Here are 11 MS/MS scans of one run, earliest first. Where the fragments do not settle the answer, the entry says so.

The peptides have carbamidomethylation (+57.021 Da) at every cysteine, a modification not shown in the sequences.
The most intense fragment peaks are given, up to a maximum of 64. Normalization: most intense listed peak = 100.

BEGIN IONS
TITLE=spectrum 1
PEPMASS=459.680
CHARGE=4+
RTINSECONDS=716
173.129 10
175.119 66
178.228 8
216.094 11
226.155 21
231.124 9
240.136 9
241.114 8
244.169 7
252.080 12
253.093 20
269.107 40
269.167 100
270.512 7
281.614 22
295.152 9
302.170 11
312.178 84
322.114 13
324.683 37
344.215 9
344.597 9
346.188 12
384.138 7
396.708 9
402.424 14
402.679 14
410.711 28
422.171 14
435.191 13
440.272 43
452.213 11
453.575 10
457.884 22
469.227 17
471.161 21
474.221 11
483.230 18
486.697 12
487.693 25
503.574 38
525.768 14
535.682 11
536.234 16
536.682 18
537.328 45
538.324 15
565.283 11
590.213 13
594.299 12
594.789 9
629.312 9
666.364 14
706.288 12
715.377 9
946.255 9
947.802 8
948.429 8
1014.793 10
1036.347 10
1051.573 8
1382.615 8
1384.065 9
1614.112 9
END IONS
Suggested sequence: MHDS[+79.9663]HLSS[+79.9663]DEPKHR, probability 60%; alternatively MHDS[+79.9663]HLS[+79.9663]SDEPKHR, probability 35%
The doubt is over which residue is modified.
From protein: Excitatory amino acid transporter 2 (Slc1a2, P43006)
Observed mass: 1834.691 Da
Labelled peaks under the best match: {"y4++": 269.167, "y2": 312.178, "y1": 175.119, "y4": 537.328, "y3": 440.272, "b2": 269.107, "y5-H2O++": 324.683, "int. PK": 226.155, "int. HD": 253.093, "b9-H3PO4++": 536.682, "y8-H3PO4++": 469.227, "y9-H3PO4++": 525.768, "y5": 666.364, "b5-H3PO4": 590.213, "parent-H3PO4++++": 435.191, "y10-H3PO4++": 594.299, "y2-NH3": 295.152, "b5++": 344.597, "a2": 241.114, "b3": 384.138}

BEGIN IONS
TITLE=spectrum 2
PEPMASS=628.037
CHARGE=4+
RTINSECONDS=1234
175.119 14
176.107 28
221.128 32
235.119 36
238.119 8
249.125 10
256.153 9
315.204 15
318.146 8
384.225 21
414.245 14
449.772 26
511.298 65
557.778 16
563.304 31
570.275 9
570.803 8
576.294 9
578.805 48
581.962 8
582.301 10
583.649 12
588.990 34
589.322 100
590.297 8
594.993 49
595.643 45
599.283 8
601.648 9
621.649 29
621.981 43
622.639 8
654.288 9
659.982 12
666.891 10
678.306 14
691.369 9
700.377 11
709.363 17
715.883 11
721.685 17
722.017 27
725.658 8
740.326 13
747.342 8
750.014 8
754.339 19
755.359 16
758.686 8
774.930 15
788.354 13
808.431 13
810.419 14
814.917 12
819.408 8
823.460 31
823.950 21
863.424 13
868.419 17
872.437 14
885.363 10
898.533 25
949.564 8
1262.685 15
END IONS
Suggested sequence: FTSVNHDAKEECGKVES[+79.9663]PPAAR, probability 90%
Molecular formula: C102H162N31O39PS
From protein: E3 ubiquitin-protein ligase Praja-1 (Pja1, O55176)
Observed mass: 2508.119 Da
Order not shown by the fragments: F1-T2, S3-N5, H6-E16, P19-A21
Labelled peaks: {"y5": 511.298, "a2": 221.128, "y20+++": 754.339, "y7-H3PO4": 709.363, "y6": 678.306, "y1": 175.119, "y4": 414.245, "y16-H3PO4++": 863.424, "y8-H3PO4": 808.431, "b2": 249.125, "y17+++": 654.288, "y5++": 256.153, "b3-H2O": 318.146}

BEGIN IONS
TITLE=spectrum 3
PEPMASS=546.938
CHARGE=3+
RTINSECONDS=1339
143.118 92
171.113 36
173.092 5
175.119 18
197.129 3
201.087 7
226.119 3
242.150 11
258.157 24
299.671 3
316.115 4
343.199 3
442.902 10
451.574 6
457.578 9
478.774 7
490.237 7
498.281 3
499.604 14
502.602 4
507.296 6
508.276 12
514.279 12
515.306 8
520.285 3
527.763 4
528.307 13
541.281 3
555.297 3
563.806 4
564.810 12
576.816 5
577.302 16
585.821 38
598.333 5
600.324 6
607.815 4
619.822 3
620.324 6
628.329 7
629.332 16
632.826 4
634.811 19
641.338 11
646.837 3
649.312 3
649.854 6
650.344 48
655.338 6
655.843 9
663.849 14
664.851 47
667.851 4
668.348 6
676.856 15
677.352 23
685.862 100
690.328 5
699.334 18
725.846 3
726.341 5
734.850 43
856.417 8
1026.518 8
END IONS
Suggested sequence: GLAEDVTRTT[+79.9663]PSRR, probability 80%; alternatively GLAEDVT[+79.9663]RTTPSRR, probability 10%; alternatively GLAEDVTRT[+79.9663]TPSRR, probability 10%
The doubt is over which residue is modified.
From protein: Paralemmin-1 (Palm, Q9Z0P4)
Observed mass: 1637.792 Da
Labelled peaks under the best match: {"y12-H3PO4++": 685.862, "a2": 143.118, "y11-H3PO4++": 650.344, "y12++": 734.850, "y10-H3PO4++": 585.821, "b2": 171.113, "y4++": 258.157, "y10++": 634.811, "y1": 175.119, "y11++": 699.334, "y9++": 577.302, "y9-H3PO4++": 528.307, "parent-H3PO4+++": 514.279, "b3": 242.150, "y4": 515.306, "b10-H3PO4": 1026.518, "y12+++": 490.237, "y8-H3PO4++": 478.774, "int. AE": 201.087, "int. AE-CO": 173.092, "y12-NH3++": 726.341, "y11-H2O++": 690.328, "y8++": 527.763, "int. AED": 316.115, "y12-H2O++": 725.846, "y5-H3PO4++": 299.671, "y4-NH3": 498.281}

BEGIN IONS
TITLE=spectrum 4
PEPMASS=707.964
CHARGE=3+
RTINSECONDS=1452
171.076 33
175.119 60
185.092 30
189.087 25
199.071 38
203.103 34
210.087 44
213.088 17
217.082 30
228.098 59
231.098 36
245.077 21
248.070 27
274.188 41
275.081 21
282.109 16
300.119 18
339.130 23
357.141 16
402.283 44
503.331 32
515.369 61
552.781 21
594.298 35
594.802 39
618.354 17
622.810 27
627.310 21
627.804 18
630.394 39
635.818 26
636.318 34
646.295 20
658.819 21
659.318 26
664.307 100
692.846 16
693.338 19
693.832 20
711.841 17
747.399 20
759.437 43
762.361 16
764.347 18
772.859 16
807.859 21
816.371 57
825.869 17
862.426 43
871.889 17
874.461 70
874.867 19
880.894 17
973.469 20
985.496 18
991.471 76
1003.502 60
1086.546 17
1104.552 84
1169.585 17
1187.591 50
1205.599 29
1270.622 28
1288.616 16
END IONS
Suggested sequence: GS[+79.9663]TESCNTTTEDEDLKVR, probability 30%; alternatively GSTES[+79.9663]CNTTTEDEDLKVR, probability 30%; alternatively GST[+79.9663]ESCNTTTEDEDLKVR, probability 25%; alternatively GSTESCNTT[+79.9663]TEDEDLKVR, probability 10%
The doubt is over which residue is modified.
From protein: Calcium/calmodulin-dependent protein kinase type II subunit gamma (Camk2g, Q923T9)
Observed mass: 2120.870 Da
Labelled peaks under the best match: {"y9": 1104.552, "y7": 874.461, "y4": 515.369, "y1": 175.119, "y8": 1003.502, "b3-H3PO4": 228.098, "y10-H2O": 1187.591, "y3": 402.283, "y6": 759.437, "y2": 274.188, "y10-H2O++ 13C": 594.802, "y5": 630.394, "int. ES-H2O": 199.071, "int. TE": 231.098, "y10-H2O++": 594.298, "int. TT": 203.103, "int. ES": 217.082, "int. TT-H2O": 185.092, "y10": 1205.599, "int. SC": 248.070, "int. ES-CO": 189.087, "int. ED": 245.077, "int. CN": 275.081, "y9++": 552.781, "y8-H2O": 985.496, "y9-H2O": 1086.546, "int. TE-H2O": 213.088, "y14-NH3++": 825.869, "b4-H3PO4": 357.141}

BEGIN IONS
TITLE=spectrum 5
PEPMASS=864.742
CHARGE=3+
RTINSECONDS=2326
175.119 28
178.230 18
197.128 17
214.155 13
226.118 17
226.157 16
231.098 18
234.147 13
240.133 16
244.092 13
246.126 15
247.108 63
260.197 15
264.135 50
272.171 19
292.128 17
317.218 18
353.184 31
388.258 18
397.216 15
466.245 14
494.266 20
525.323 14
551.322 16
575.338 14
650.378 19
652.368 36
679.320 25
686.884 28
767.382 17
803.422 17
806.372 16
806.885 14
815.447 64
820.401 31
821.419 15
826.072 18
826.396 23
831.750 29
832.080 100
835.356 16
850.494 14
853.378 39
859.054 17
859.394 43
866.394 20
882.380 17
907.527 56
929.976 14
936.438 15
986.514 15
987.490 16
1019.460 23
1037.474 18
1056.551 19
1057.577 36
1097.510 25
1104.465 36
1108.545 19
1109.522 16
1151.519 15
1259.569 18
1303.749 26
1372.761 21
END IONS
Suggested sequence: QYTEDNDQKS[+79.9663]PGNKGSLVYAGIK, probability 98%
Molecular formula: C108H171N30O42P
From protein: GATOR2 complex protein MIOS (Mios, Q8VE19)
Observed mass: 2591.204 Da
Order not shown by the fragments: Q1-Y2, T3-S10, P11-G12, N13-K14, S16-L17, I22-K23
Labelled peaks: {"parent-H3PO4+++": 832.080, "y9": 907.527, "a2": 264.135, "parent-NH3+++ 13C": 859.394, "b9-H2O": 1104.465, "y13++": 652.368, "y14-H3PO4++": 686.884, "y13": 1303.749, "y14-H3PO4": 1372.761, "b16-H3PO4++": 866.394, "y6": 650.378, "y3": 317.218, "y4": 388.258, "b2": 292.128, "parent-NH3+++": 859.054, "y5": 551.322, "int. PGNK": 397.216, "y2": 260.197, "y8": 850.494, "y11++": 575.338}

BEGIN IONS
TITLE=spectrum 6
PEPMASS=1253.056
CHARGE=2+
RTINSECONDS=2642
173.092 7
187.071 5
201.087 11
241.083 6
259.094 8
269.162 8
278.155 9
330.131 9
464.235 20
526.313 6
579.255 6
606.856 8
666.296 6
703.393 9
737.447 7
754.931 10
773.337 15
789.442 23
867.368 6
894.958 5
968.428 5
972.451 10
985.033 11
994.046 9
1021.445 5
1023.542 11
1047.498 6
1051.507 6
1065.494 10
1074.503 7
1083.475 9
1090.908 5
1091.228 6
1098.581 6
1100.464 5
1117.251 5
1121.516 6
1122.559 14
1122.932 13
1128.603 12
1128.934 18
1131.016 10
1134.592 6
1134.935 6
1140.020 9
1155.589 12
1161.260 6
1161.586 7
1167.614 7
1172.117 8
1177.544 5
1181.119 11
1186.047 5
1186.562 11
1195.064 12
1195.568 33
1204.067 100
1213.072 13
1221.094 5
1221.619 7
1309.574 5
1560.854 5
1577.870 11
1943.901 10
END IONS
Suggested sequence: KIAELEEERS[+79.9663]QGSTSNSDWMK, probability 65%; alternatively KIAELEEERSQGS[+79.9663]TSNSDWMK, probability 30%
The doubt is over which residue is modified.
From protein: Microtubule-associated protein 1B (Map1b, P14873)
Observed mass: 2504.097 Da
Labelled peaks under the best match: {"parent-H3PO4++": 1204.067, "y3": 464.235, "b19-H3PO4++": 1065.494, "b20-H3PO4++": 1131.016, "b18-H3PO4++": 972.451, "b18-H3PO4": 1943.901, "y2": 278.155, "y20-H3PO4++": 1140.020, "y19-H3PO4++": 1083.475, "b10-H3PO4": 1167.614, "y5": 666.296, "b9": 1098.581, "y4": 579.255, "y7": 867.368, "y8": 968.428, "b18++": 1021.445}

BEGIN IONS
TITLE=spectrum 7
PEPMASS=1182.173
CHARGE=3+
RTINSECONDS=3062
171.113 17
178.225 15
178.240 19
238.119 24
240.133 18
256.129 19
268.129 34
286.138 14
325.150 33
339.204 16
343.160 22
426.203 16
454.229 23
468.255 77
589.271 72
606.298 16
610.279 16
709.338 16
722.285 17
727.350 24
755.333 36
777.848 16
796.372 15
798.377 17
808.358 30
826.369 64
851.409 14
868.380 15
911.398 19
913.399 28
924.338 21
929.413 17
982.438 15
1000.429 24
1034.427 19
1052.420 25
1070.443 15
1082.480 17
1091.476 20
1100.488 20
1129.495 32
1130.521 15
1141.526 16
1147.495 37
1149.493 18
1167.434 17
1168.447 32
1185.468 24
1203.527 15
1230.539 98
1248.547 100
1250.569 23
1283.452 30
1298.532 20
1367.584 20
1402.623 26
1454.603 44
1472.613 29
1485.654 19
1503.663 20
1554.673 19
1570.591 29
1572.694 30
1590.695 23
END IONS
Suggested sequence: GEGSSSLHASSFTPGTSPTSVSSLDEDSDSS[+79.9663]PSHK, probability 75%; alternatively GEGSSSLHASSFTPGTSPTSVSSLDEDSDS[+79.9663]SPSHK, probability 10%
The doubt is over which residue is modified.
From protein: Protein piccolo (Pclo, Q9QYX7)
Observed mass: 3543.497 Da
Labelled peaks under the best match: {"b13": 1248.547, "b13-H2O": 1230.539, "y4": 468.255, "b9": 826.369, "b12": 1147.495, "b8": 755.333, "int. TSP-H2O": 268.129, "b12-H2O": 1129.495, "b9-H2O": 808.358, "b17-H2O": 1572.694, "y11": 1283.452, "y14": 1570.591, "y14-H3PO4": 1472.613, "b10": 913.399, "b15": 1402.623, "int. TPG-H2O": 238.119, "y11-H3PO4": 1185.468, "b11": 1000.429, "b17": 1590.695, "int. PGTS": 343.160, "y8": 924.338, "b16": 1503.663, "y12-H3PO4": 1298.532, "b16-H2O": 1485.654, "int. TPG": 256.129, "parent-H3PO4+++": 1149.493, "a9": 798.377, "b20-H2O++": 929.413, "y6": 722.285, "y10-H3PO4": 1070.443, "int. TSP": 286.138}

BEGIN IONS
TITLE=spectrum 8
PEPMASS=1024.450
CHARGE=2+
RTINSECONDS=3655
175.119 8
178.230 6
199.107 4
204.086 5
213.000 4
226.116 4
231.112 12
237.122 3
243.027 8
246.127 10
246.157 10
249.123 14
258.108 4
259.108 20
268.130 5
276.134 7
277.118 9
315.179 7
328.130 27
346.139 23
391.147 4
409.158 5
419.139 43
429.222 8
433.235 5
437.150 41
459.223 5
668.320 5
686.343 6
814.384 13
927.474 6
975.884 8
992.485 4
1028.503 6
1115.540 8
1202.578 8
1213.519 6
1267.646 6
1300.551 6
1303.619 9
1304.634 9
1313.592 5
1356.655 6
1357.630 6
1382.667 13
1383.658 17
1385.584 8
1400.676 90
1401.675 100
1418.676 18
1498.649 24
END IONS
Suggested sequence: EFCIPTSSTIEQQNS[+79.9663]AR, probability 99%
Molecular formula: C81H131N24O34PS
Observed mass: 2046.885 Da
Order not shown by the fragments: E1-F2, P5-T6, S8-S15
Labelled peaks: {"y13-H3PO4 13C": 1401.675, "y13-H3PO4": 1400.676, "b3-H2O": 419.139, "b3": 437.150, "y13": 1498.649, "b2-H2O": 259.108, "a2": 249.123, "y7-H3PO4": 814.384, "y2": 246.157, "b2": 277.118, "y12-H3PO4": 1303.619, "y4-H3PO4": 429.222, "y10-H3PO4": 1115.540, "y1": 175.119, "y11-H3PO4": 1202.578, "y3-H3PO4": 315.179, "y11": 1300.551, "y10": 1213.519, "y9-H3PO4": 1028.503, "a3": 409.158, "int. PT": 199.107, "int. EQ": 258.108}

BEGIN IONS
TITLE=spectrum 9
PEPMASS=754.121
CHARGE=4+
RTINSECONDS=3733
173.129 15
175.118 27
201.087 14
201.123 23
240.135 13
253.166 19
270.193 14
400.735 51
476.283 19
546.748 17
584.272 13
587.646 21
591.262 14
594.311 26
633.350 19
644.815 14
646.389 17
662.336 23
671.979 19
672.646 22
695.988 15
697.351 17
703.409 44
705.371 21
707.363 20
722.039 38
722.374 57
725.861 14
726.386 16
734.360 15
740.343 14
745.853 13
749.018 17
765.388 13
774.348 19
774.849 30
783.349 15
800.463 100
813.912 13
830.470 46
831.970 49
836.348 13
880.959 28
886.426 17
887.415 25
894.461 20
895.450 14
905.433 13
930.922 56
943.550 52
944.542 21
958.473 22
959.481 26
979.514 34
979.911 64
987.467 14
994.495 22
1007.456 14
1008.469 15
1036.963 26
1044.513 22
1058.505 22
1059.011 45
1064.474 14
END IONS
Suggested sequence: AT[+79.9663]ERPMAQHSSRPELLEAEPGGLLTSR, probability 35%; alternatively ATERPMAQHS[+79.9663]SRPELLEAEPGGLLTSR, probability 30%; alternatively ATERPMAQHSS[+79.9663]RPELLEAEPGGLLTSR, probability 20%
The doubt is over which residue is modified.
From protein: Transmembrane protein 25 (Tmem25, Q9DCF1)
Observed mass: 3012.455 Da
Labelled peaks under the best match: {"y8": 800.463, "y8++": 400.735, "y7": 703.409, "y1": 175.118, "b17-H3PO4++": 958.473, "y4": 476.283, "b17+++": 671.979, "y6": 646.389, "y20+++": 726.386, "b17++": 1007.456}

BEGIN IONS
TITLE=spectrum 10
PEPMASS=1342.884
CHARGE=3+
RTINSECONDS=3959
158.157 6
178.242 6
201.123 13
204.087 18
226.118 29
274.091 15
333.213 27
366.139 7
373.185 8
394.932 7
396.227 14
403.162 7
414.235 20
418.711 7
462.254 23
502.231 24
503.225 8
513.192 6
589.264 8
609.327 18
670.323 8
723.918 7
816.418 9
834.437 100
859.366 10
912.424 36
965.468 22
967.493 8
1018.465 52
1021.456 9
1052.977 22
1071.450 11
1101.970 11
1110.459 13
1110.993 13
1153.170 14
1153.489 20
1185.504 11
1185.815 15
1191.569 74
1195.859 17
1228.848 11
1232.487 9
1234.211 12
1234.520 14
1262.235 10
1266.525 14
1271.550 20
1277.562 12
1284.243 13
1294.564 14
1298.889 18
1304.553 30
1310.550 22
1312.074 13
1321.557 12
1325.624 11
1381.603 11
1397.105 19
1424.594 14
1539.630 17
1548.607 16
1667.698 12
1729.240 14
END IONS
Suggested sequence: DLKGPSS[+79.9663]QEDESGGLEDS[+79.9663]PDRGACSTPEMPQFESVK, probability 40%; alternatively DLKGPS[+79.9663]SQEDESGGLEDS[+79.9663]PDRGACSTPEMPQFESVK, probability 25%; alternatively DLKGPSSQEDES[+79.9663]GGLEDS[+79.9663]PDRGACSTPEMPQFESVK, probability 25%
The doubt is over which residue is modified.
From protein: Band 4.1-like protein 1 (Epb41l1, Q9Z2H5)
Observed mass: 4025.630 Da
Labelled peaks under the best match: {"y7": 834.437, "y10": 1191.569, "y18++": 1018.465, "y16++": 912.424, "int. PQ": 226.118, "y3": 333.213, "int. PQFE": 502.231, "y4": 462.254, "y8": 965.468, "y19-H3PO4++": 1052.977, "y22-H2O++": 1271.550, "b4": 414.235, "y5": 609.327, "b4-H2O": 396.227, "a2": 201.123, "y19++": 1101.970, "y7-H2O": 816.418, "int. PQFES": 589.264, "int. PQF": 373.185}

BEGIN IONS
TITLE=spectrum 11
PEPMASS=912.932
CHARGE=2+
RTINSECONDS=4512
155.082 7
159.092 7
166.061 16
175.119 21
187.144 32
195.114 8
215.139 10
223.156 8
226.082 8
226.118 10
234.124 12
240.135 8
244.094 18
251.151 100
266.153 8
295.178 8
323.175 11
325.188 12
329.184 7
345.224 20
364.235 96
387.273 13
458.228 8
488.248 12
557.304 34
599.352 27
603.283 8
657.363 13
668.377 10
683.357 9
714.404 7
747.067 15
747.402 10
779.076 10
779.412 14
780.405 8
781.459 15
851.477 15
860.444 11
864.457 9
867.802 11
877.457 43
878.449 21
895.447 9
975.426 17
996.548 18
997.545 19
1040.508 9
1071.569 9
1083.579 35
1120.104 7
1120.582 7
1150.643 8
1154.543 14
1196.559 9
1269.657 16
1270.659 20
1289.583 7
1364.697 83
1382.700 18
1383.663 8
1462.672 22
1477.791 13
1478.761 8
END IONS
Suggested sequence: TLNEWSSQIS[+79.9663]PDLVR, probability 99%
Molecular formula: C76H122N21O29P
From protein: Glutamate--cysteine ligase regulatory subunit (Gclm, O09172)
Observed mass: 1823.849 Da
Order not shown by the fragments: T1-L2, W5-S10, P11-D12, L13-V14
Labelled peaks: {"y10-H3PO4": 1083.579, "a2": 187.144, "y5": 599.352, "y1": 175.119, "y11-H3PO4 13C": 1270.659, "y9-H3PO4 13C": 997.545, "y9-H3PO4": 996.548, "y11-H3PO4": 1269.657, "y7-H3PO4": 781.459, "y3": 387.273, "y6-H3PO4": 668.377, "b2": 215.139, "b4": 458.228, "b3": 329.184, "Imm-W": 159.092}

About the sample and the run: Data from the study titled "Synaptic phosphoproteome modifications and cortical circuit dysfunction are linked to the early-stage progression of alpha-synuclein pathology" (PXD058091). organism=Mus musculus. The sample: strain: C57; material: sensorimotor cortex homogenate; treatment: monomeric alpha-synuclein (control); time: 3 months post-injection; extract: phosphopeptide enrichment (PolyMAC). Digestion of the proteins employed trypsin. Fragmentation by HCD; spectra measured on Orbitrap Fusion Lumos.